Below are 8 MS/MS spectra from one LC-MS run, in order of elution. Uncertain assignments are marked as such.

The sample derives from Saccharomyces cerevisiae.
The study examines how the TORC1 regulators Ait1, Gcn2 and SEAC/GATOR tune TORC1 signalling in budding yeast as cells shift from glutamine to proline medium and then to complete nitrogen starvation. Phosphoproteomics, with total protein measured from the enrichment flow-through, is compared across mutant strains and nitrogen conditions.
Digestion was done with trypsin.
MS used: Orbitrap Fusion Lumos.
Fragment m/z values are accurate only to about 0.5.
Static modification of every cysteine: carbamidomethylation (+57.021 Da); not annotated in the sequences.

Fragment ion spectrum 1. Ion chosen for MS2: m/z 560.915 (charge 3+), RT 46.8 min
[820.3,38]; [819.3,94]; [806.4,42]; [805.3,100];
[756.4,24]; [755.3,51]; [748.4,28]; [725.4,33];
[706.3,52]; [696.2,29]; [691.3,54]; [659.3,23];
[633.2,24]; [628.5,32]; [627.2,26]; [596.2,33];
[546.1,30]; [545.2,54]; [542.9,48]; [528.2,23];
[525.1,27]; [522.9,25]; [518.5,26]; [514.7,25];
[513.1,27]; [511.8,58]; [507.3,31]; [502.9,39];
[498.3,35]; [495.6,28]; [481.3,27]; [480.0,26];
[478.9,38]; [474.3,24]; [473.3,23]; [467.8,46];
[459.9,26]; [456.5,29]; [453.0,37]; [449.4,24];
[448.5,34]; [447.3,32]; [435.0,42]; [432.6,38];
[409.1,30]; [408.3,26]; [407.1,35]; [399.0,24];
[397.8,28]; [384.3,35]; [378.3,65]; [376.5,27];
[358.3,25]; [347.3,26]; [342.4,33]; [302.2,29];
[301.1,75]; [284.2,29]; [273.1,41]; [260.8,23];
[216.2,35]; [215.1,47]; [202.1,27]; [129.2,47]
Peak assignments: 129.2 [a1 or y1-18]; 384.3 [b4-98]; 397.8 [b7-18(2+)]; 407.1 [b7(2+)]; 478.9 [y8(2+)]; 498.3 [b5-98]; 545.2 [y4]; 596.2 [b5]; 725.4 [b6]; 755.3 [y6]; 756.4 [y6 M+1]
Peptide: RSS(ph)ANESNPLHM(ox)NK
Confidence in the match: tentative
Other possibilities: RS(ph)SANESNPLHM(ox)NK (tentative)
The doubt is over which residue is modified.

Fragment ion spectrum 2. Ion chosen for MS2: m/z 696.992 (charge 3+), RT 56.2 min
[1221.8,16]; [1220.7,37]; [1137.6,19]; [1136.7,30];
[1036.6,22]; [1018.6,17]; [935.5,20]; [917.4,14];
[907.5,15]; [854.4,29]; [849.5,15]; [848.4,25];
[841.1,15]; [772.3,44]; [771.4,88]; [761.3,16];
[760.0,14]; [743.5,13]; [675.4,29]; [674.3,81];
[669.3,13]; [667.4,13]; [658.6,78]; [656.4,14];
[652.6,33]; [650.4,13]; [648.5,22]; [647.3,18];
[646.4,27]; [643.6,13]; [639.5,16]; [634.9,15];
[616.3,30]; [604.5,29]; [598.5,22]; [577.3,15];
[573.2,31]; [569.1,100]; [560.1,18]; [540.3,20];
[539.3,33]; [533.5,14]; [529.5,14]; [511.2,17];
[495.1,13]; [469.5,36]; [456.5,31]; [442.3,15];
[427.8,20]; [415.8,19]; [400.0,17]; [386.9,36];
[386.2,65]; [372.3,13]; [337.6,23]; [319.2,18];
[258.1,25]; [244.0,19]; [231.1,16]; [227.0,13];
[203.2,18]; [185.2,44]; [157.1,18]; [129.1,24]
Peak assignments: 129.1 [y1-18]; 258.1 [b2]; 337.6 [b6(2+) or y6(2+)]; 386.2 [y7(2+) or y3-17]; 427.8 [y8-98(2+)]; 573.2 [b5]; 577.3 [y5]; 646.4 [a6]; 674.3 [y6 or b6]; 761.3 [b7]; 771.4 [y7]; 772.3 [y7 M+1]; 848.4 [b8]; 849.5 [b8 M+1]; 854.4 [y8-98]; 917.4 [b9-18]; 935.5 [b9]; 1036.6 [b10]
Peptide: TRDSITSSSTTT(ph)PPSSQQK
Confidence in the match: good
Elemental formula: C80H138N25O38P | Calculated mass: 2087.9372 Da | Order not fixed by the main ion series: T1-R2, D3-I5, T6-S7, T11-T12, S15-K19

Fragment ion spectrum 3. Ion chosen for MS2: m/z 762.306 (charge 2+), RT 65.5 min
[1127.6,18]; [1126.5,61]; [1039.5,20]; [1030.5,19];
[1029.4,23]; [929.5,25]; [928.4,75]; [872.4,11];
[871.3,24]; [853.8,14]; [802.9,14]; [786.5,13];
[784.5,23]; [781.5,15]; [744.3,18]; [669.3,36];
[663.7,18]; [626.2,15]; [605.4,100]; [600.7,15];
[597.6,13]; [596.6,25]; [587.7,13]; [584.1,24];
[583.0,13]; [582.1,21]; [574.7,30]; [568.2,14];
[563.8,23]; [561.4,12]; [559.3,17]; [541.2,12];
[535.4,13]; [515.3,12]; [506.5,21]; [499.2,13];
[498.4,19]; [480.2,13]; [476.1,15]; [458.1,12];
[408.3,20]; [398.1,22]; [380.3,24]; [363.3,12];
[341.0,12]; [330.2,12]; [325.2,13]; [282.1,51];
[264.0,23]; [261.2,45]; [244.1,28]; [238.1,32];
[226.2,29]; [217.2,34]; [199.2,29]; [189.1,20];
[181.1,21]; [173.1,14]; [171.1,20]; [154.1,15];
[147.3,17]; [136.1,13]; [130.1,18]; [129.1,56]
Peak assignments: 129.1 [y1-18]; 189.1 [a2]; 199.2 [b2-18]; 217.2 [b2]; 244.1 [y2-17]; 261.2 [y2]; 398.1 [b3]; 408.3 [y3]; 515.3 [y10(2+)]; 563.8 [y11(2+)]; 568.2 [a5]; 605.4 [y12-98(2+)]; 669.3 [y6]; 784.5 [y7]; 871.3 [y8]; 872.4 [y8 M+1]; 928.4 [y9]; 929.5 [y9 M+1]; 1029.4 [y10]; 1126.5 [y11]; 1127.6 [y11 M+1]
Peptide: DTT(ph)PTGSDSSSFNK
Confidence in the match: good
Elemental formula: C58H91N16O30P | Calculated mass: 1522.5825 Da | Order not fixed by the main ion series: D1-T2, N13-K14

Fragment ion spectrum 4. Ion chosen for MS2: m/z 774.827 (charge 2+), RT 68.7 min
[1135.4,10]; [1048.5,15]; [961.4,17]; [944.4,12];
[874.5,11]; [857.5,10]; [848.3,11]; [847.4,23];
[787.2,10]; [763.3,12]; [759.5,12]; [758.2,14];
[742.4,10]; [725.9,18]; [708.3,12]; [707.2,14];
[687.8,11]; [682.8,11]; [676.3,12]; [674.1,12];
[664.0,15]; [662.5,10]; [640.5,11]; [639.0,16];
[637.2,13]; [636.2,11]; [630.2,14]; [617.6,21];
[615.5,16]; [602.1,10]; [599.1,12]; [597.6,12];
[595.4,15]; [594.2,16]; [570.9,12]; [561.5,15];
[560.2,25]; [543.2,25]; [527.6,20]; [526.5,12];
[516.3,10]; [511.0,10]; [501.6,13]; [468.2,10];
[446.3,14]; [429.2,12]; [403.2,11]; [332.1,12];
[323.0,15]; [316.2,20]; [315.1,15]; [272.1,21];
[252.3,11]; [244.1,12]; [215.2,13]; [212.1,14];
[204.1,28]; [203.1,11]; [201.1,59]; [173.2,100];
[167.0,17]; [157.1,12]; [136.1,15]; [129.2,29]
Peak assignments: 129.2 [y1-18]; 173.2 [a2]; 201.1 [b2]; 204.1 [y2]; 315.1 [y3-17]; 316.2 [b3]; 332.1 [y3]; 403.2 [b4]; 446.3 [y4]; 543.2 [y5-17]; 560.2 [y5]; 707.2 [y6]; 725.9 [p-98(2+)]; 847.4 [y8-98]; 848.3 [y8-98 M+1]; 874.5 [y7]; 1048.5 [y10-98]; 1135.4 [y11-98]
Peptide: SLDSSNAS(ph)FNNQGK
Confidence in the match: good
Elemental formula: C59H94N19O28P | Calculated mass: 1547.6253 Da | Order not fixed by the main ion series: S1-L2, S5-A7, G13-K14

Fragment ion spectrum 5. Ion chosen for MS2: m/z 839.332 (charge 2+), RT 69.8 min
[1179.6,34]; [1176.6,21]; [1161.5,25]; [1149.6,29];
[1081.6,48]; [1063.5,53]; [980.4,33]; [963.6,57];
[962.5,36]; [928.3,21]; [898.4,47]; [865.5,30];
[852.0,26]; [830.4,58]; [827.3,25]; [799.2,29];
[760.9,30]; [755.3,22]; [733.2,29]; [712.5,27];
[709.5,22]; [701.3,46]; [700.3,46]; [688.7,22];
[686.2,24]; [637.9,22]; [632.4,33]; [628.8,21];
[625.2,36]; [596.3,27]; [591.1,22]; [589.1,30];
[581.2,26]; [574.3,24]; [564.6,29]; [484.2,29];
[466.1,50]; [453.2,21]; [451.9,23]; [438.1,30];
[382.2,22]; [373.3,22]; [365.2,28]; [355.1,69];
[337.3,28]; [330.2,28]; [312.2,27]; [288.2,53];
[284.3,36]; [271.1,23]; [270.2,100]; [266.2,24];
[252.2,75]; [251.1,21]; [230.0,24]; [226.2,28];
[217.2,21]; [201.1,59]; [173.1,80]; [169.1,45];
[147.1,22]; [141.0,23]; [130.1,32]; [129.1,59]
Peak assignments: 129.1 [y1-18]; 147.1 [y1]; 173.1 [a2]; 201.1 [b2]; 266.2 [y2-18]; 270.2 [b3-18]; 284.3 [y2]; 288.2 [b3]; 373.3 [a4]; 484.2 [b5-18]; 709.5 [y6-98]; 830.4 [p-18(2+)]; 963.6 [y8-98]; 1176.6 [y9]; 1179.6 [y10-98]
Peptide: EASLTDSS(ph)NES(ph)LHK
Confidence in the match: tentative
Other possibilities: EASLTDS(ph)SNES(ph)LHK (speculative); EASLTDS(ph)S(ph)NESLHK (speculative)
The doubt is over which residue is modified.

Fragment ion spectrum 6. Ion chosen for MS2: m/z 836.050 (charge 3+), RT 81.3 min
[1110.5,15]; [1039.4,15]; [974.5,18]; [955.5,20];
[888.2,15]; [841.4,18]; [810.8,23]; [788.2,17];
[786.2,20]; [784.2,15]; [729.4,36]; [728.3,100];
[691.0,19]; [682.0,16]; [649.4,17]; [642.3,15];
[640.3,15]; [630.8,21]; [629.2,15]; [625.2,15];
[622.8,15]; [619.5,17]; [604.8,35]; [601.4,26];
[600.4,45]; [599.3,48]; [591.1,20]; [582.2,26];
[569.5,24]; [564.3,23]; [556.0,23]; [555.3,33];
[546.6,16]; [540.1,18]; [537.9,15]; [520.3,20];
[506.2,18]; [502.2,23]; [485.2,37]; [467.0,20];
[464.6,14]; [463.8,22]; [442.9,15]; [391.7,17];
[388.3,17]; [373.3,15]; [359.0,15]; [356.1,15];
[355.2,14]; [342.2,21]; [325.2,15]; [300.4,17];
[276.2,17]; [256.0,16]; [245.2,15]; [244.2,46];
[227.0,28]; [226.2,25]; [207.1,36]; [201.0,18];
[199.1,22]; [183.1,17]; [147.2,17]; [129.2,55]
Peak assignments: 129.2 [y1-18]; 147.2 [y1]; 226.2 [y2-18]; 244.2 [y2]; 355.2 [y3-18]; 373.3 [y3]; 463.8 [b8-98(2+)]; 485.2 [y4-17 or b13-98(3+)]; 502.2 [y4]; 520.3 [b9-98(2+)]; 540.1 [b4-17]; 569.5 [b9(2+)]; 604.8 [b10(2+)]; 728.3 [y6]; 729.4 [y6 M+1]; 841.4 [y7]; 955.5 [y8]; 1110.5 [b10-98]
Peptide: S(ph)FKNEHSNLAVEDNIPEEEPK
Confidence in the match: fair
Other possibilities: SFKNEHS(ph)NLAVEDNIPEEEPK (speculative)
The doubt is over which residue is modified.

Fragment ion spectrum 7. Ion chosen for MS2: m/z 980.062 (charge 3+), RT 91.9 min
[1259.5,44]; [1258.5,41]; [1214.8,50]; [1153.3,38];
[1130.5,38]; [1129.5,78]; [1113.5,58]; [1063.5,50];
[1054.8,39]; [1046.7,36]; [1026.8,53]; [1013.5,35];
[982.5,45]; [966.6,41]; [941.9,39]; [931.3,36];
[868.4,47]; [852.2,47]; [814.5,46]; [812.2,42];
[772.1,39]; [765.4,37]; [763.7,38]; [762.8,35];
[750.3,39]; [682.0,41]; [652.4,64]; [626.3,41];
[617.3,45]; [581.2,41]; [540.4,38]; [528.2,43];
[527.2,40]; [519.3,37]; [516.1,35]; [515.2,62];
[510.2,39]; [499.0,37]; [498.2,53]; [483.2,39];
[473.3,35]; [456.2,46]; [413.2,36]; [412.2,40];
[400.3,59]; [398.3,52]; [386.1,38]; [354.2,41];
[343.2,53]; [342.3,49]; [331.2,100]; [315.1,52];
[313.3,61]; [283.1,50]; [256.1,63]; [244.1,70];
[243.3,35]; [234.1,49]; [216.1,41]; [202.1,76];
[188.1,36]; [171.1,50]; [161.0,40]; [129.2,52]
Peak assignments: 129.2 [y1-18]; 161.0 [a2]; 234.1 [y2]; 331.2 [y3]; 400.3 [y4-98]; 498.2 [y4]; 515.2 [y5-98]; 617.3 [b6]; 652.4 [y6-98]; 750.3 [y6]; 812.2 [y13(2+)]; 868.4 [y8-98]; 1129.5 [y10-98]; 1258.5 [y11-98]
Peptide: TSQSNVGDAVGNADS(ph)VEFNSEHDS(ph)PSK
Confidence in the match: tentative
Other possibilities: TS(ph)QSNVGDAVGNADSVEFNSEHDS(ph)PSK (speculative); TSQS(ph)NVGDAVGNADSVEFNSEHDS(ph)PSK (speculative); TSQSNVGDAVGNADS(ph)VEFNSEHDSPS(ph)K (speculative)
The doubt is over which residue is modified.

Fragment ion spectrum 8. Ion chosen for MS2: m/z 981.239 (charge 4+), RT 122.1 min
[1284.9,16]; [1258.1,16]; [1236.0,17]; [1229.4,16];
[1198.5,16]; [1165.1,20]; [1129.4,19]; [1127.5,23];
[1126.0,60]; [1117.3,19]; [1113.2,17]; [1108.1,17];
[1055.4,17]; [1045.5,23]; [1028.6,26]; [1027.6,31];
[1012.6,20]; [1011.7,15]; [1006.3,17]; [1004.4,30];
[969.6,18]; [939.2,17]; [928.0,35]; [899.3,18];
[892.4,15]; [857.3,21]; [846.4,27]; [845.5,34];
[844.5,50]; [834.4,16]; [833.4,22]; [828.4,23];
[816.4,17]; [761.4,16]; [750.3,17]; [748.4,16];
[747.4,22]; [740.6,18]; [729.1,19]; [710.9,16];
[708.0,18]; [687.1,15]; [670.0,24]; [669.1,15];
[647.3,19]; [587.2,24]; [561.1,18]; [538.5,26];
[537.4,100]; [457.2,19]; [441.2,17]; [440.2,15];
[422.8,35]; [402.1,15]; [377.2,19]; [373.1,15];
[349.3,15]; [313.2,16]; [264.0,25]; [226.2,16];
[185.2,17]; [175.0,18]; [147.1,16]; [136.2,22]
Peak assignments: 136.2 [immonium Y]; 175.0 [y1]; 422.8 [y8(2+)]; 440.2 [y4]; 457.2 [b4-17 or y9-98(2+)]; 537.4 [y5]; 538.5 [y5 M+1]; 587.2 [b5]; 747.4 [y7]; 844.5 [y8]; 845.5 [y8 M+1]; 969.6 [b17(2+)]; 1011.7 [y9]; 1027.6 [y10-98]; 1126.0 [b20(2+)]; 1258.1 [b22(2+)]
Peptide: TPFQLIDSSHSQQPHYASPQYTAVLNS(ph)PPLPPPAR
Confidence in the match: speculative
Other possibilities: TPFQLIDSSHSQQPHYAS(ph)PQYTAVLNSPPLPPPAR (speculative); TPFQLIDS(ph)SHSQQPHYASPQYTAVLNSPPLPPPAR (speculative); TPFQLIDSS(ph)HSQQPHYASPQYTAVLNSPPLPPPAR (speculative)
The doubt is over which residue is modified.